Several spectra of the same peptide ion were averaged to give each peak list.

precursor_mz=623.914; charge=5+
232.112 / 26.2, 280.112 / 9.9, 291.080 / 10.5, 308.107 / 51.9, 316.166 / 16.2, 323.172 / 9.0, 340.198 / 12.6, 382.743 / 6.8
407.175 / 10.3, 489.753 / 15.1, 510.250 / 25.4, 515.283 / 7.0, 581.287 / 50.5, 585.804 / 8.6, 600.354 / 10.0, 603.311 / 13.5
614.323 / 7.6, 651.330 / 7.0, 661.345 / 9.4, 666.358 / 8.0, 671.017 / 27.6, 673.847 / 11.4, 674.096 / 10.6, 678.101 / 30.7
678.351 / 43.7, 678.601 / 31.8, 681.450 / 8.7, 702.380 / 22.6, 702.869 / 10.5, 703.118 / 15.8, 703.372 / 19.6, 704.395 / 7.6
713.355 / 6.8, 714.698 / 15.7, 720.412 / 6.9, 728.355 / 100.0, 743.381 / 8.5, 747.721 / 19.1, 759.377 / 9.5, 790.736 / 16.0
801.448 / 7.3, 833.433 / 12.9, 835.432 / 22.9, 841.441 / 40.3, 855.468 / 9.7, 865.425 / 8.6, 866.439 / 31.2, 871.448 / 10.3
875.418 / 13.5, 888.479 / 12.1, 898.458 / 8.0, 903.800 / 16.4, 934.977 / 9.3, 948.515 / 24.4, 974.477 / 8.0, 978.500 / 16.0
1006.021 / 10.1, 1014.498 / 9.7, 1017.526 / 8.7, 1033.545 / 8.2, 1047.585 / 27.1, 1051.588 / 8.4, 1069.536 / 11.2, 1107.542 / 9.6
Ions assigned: [(510.250, "y4"), (581.287, "y5 +A"), (728.355, "y6 +F"), (841.441, "y7 +L"), (978.500, "y8 +H"), (489.753, "y8 2+"), (1107.542, "y9 +E"), (661.345, "y11 2+ +TL"), (1006.021, "y17 2+"), (671.017, "y17 3+"), (714.698, "y18 3+ +M"), (747.721, "y19 3+ +V"), (790.736, "y20 3+ +E"), (833.433, "y21 3+ +K"), (871.448, "y22 3+ +N"), (903.800, "y23 3+ +P"), (308.107, "b2 +FC[+57.0215]"), (407.175, "b3 +V"), (875.418, "b7"), (974.477, "b8 +V"), (1069.536, "b18 2+"), (713.355, "b18 3+"), (280.112, "a2"), (340.198, "PNK internal")]
Shortlist:
1) FC[+57.0215]VPNKEVMPERGIHTLEHLFAGFMR - confident, 99%
PTMs: carbamidomethylation on C2 | Explained intensity: 48% | Source protein: S-ribosylhomocysteine lyase (luxS, P45578) | Taxon: Escherichia coli

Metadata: Source species: Escherichia coli. Which fragmentation method? HCD.